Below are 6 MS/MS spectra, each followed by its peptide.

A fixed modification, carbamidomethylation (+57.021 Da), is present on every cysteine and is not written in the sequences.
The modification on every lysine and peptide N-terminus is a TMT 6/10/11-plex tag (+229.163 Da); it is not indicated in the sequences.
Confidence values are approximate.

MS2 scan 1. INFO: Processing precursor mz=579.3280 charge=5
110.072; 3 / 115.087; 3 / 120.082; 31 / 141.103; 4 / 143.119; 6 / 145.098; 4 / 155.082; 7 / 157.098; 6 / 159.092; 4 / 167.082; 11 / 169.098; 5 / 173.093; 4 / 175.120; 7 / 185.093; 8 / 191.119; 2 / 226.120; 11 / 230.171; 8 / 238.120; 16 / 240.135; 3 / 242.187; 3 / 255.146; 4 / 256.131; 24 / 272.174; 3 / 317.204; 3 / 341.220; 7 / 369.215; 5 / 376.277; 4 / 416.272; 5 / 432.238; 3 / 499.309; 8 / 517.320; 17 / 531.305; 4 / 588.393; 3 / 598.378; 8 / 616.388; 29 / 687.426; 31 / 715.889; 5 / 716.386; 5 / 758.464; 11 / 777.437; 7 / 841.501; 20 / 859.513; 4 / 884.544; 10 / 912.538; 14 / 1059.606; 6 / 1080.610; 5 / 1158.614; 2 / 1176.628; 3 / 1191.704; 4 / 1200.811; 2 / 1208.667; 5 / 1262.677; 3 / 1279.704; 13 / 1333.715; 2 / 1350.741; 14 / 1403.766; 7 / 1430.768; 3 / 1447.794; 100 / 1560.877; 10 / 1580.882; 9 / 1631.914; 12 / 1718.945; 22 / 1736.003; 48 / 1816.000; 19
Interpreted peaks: {"y1": 175.120, "y2": 272.174, "y7": 777.437, "y9": 1080.610, "y10": 1208.667, "y11": 1279.704, "y12": 1350.741, "y13": 1447.794, "y14": 1560.877, "y15": 1631.914, "y16": 1718.945, "y17": 1816.000, "b1": 317.204, "b2": 416.272, "b3": 517.320, "b4": 616.388, "b5": 687.426, "b6": 758.464, "b7": 859.513, "y2-NH3": 255.146, "y11-NH3": 1262.677, "y12-NH3": 1333.715, "y13-NH3": 1430.768, "y13-NH3++": 715.889, "b3-H2O": 499.309, "b4-H2O": 598.378, "b7-H2O": 841.501, "b8-H2O": 912.538, "b9-H2O": 1059.606, "a4": 588.393, "PA-CO internal": 141.103, "AT-CO internal": 145.098, "AT-H2O internal": 155.082, "PS-CO internal": 157.098, "PS-H2O internal": 167.082, "PA internal": 169.098, "AT internal": 173.093, "PS internal": 185.093, "PSA-H2O internal": 238.120, "PAA internal": 240.135, "PSA internal": 256.131, "PSAL internal": 369.215, "QFR internal": 432.238, "immonium H": 110.072, "immonium F": 120.082, "whole tag": 230.171, "y13-NH3++ isotope": 716.386}
ID: SVTVAATAFPSALPAAQFRPHGLTPR, very strong, 99%

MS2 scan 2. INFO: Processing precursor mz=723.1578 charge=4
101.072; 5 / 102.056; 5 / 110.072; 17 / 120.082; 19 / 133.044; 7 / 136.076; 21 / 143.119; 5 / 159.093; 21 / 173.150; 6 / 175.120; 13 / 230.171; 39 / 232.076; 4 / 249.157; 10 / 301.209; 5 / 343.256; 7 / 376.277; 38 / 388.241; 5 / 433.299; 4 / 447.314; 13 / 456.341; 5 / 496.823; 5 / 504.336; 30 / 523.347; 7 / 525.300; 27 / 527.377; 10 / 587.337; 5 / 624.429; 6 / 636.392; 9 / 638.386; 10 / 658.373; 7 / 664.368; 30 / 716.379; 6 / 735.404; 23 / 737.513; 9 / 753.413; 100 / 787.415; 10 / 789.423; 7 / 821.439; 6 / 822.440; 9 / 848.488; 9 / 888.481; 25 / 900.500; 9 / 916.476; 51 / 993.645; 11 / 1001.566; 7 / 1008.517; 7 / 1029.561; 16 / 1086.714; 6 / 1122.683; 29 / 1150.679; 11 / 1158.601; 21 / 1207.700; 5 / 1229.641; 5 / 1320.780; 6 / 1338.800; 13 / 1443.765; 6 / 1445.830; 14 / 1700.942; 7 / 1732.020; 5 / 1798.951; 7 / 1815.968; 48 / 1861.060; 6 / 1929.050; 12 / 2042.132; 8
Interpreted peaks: {"y1": 376.277, "y2": 447.314, "y3": 504.336, "y4": 664.368, "y5": 735.404, "y6": 848.488, "y12": 1732.020, "y13": 1861.060, "b1": 301.209, "b2": 388.241, "b3": 525.300, "b4": 638.386, "b5": 753.413, "b6": 916.476, "b7": 1029.561, "b8": 1158.601, "b9": 1229.641, "b11": 1700.942, "b12": 1815.968, "b13": 1929.050, "b14": 2042.132, "b12-NH3": 1798.951, "a6": 888.481, "a7": 1001.566, "AC internal": 232.076, "NKD internal": 587.337, "ANKD internal": 658.373, "immonium E": 102.056, "immonium H": 110.072, "immonium C(cam)": 133.044, "immonium Y": 136.076, "whole tag": 230.171}
ID: ASHLDYLEANKDLLLACGAK, very strong, 99%

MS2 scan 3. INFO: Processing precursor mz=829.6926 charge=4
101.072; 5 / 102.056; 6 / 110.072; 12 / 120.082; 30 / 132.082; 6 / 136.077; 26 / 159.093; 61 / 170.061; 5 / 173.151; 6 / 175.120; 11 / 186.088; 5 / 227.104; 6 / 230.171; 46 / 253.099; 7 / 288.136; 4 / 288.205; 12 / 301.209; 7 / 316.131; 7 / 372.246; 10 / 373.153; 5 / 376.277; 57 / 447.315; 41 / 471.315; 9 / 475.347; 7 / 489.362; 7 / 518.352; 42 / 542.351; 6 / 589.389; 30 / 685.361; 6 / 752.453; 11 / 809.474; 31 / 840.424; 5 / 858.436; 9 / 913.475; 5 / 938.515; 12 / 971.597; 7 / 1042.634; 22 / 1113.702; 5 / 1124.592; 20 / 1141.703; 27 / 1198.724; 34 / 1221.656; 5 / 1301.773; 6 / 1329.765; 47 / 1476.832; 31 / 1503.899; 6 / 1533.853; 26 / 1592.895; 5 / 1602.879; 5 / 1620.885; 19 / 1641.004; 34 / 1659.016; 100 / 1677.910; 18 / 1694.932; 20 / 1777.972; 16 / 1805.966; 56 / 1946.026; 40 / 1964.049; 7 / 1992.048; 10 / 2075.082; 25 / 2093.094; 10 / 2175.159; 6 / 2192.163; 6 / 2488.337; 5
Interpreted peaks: {"y1": 376.277, "y2": 447.315, "y3": 518.352, "y4": 589.389, "y5": 752.453, "y6": 809.474, "y7": 938.515, "y8": 1124.592, "b5": 971.597, "b6": 1042.634, "b7": 1141.703, "b8": 1198.724, "b9": 1329.765, "b10": 1476.832, "b11": 1533.853, "b12": 1620.885, "b13": 1677.910, "b14": 1805.966, "b15": 1992.048, "b16": 2093.094, "b17": 2192.163, "b12-H2O": 1602.879, "b16-H2O": 2075.082, "a7": 1113.702, "a9": 1301.773, "a12": 1592.895, "a14": 1777.972, "a15": 1964.049, "GQ internal": 186.088, "WT internal": 288.136, "WE internal": 316.131, "WEG internal": 373.153, "immonium Q": 101.072, "immonium E": 102.056, "immonium F": 120.082, "immonium Y": 136.077, "immonium W": 159.093, "whole tag": 230.171}
ID: EKGPTAVGMFGSGQWTVWEGYAAAK, very strong, 99%

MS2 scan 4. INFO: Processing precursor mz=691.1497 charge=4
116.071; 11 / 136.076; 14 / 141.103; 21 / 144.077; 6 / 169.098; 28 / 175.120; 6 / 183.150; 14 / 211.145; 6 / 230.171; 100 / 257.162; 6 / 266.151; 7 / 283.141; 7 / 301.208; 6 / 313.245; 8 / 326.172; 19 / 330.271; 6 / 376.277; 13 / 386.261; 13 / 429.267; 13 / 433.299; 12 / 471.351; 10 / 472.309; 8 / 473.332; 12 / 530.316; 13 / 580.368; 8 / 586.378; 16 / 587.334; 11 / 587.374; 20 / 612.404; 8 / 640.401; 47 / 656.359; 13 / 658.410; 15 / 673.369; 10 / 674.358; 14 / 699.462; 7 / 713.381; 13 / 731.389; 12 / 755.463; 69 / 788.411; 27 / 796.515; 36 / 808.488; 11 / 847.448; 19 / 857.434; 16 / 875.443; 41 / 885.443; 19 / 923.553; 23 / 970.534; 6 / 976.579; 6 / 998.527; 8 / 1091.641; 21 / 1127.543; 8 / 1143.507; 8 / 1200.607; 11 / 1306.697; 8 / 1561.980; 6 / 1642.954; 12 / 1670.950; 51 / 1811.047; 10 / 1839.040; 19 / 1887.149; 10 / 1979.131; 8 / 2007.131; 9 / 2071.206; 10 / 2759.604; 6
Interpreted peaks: {"y1": 116.071, "y2": 473.332, "y3": 587.374, "y4": 658.410, "y5": 755.463, "y7": 923.553, "y9": 1091.641, "y11": 1561.980, "y14": 1887.149, "b1": 301.208, "b3": 429.267, "b4": 530.316, "b5": 587.334, "b7": 731.389, "b8": 788.411, "b9": 875.443, "b12": 1200.607, "b14": 1670.950, "b16": 1839.040, "b18": 2007.131, "y4-H2O": 640.401, "y17-NH3": 2071.206, "b6-H2O": 656.359, "b7-H2O": 713.381, "b9-H2O": 857.434, "a9": 847.448, "a14": 1642.954, "a16": 1811.047, "a18": 1979.131, "PA-CO internal": 141.103, "PA internal": 169.098, "PL-CO internal": 183.150, "PL internal": 211.145, "PAP internal": 266.151, "PAN internal": 283.141, "PLD internal": 326.172, "LK internal": 471.351, "NK internal": 472.309, "DLK internal": 586.378, "LDLK internal": 699.462, "PLDLK internal": 796.515, "PAPANK internal": 808.488, "whole tag": 230.171}
ID: AGATGSGGSPLDLKPAPAPANKP, very strong, 99%

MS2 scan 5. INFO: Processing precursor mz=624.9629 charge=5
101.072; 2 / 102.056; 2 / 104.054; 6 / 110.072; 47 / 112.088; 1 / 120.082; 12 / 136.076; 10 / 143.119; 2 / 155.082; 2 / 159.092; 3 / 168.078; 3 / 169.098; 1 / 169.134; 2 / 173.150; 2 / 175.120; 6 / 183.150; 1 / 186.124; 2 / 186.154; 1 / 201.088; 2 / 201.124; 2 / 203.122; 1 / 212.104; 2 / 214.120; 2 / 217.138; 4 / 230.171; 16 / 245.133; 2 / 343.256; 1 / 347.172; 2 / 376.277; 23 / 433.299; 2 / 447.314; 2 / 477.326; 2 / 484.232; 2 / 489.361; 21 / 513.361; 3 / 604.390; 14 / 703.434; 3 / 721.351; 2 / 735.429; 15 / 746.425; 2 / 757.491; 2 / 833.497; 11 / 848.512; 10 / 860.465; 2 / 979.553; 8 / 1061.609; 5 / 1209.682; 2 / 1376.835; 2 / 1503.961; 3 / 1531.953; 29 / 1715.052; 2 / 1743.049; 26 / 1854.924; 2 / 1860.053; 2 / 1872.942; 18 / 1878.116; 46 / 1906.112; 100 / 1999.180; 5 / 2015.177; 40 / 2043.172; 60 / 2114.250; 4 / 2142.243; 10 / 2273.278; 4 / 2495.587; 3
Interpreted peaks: {"y1": 376.277, "y2": 489.361, "y3": 604.390, "y4": 735.429, "y5": 848.512, "y6": 979.553, "b3": 833.497, "b5": 1061.609, "b7": 1531.953, "b10": 1743.049, "b11": 1906.112, "b12": 2043.172, "b13": 2142.243, "b14": 2273.278, "a7": 1503.961, "a10": 1715.052, "a11": 1878.116, "a12": 2015.177, "a13": 2114.250, "PG internal": 155.082, "PGG internal": 212.104, "ML-CO internal": 217.138, "ML internal": 245.133, "immonium E": 102.056, "immonium M": 104.054, "immonium H": 110.072, "immonium Y": 136.076, "whole tag": 230.171}
ID: MKDVELKPGGYHVMLMDLK, very strong, 99%

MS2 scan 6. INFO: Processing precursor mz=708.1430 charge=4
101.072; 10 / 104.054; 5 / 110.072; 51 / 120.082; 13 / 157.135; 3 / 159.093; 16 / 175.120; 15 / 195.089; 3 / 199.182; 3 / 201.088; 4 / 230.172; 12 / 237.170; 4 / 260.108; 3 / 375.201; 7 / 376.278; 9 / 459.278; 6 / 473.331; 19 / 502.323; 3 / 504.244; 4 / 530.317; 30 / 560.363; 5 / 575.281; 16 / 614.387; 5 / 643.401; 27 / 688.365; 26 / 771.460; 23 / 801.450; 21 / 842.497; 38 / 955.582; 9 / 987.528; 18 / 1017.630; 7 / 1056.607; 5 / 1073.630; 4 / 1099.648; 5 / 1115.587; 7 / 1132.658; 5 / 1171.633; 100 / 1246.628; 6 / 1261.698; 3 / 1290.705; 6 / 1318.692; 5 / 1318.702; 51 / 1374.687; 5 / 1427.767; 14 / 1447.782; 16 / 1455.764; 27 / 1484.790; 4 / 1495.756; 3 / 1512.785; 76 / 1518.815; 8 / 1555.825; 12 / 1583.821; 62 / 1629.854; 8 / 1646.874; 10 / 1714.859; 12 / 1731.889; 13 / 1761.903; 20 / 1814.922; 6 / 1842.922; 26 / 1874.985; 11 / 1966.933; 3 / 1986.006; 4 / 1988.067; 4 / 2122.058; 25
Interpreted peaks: {"y1": 376.278, "y2": 473.331, "y2++": 237.170, "y3": 560.363, "y7": 1017.630, "y8": 1132.658, "y9": 1261.698, "y10": 1447.782, "y11": 1518.815, "y12": 1646.874, "y13": 1761.903, "y14": 1874.985, "y15": 1988.067, "b2": 459.278, "b3": 530.317, "b4": 643.401, "b5": 771.460, "b6": 842.497, "b7": 955.582, "y12-NH3": 1629.854, "a3": 502.323, "immonium Q": 101.072, "immonium W": 159.093, "whole tag": 230.172}
ID: TQALQALIDQAWEDRTSLSPK, very strong, 99%

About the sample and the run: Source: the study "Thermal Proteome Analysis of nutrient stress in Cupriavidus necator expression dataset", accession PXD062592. Organism(s): Cupriavidus necator H16. Proteins were cut into peptides with trypsin. Measurements were performed with Q Exactive as the instrument. These are deconvoluted peaks, so an ion of higher charge, the precursor included, can appear at its 1+ m/z.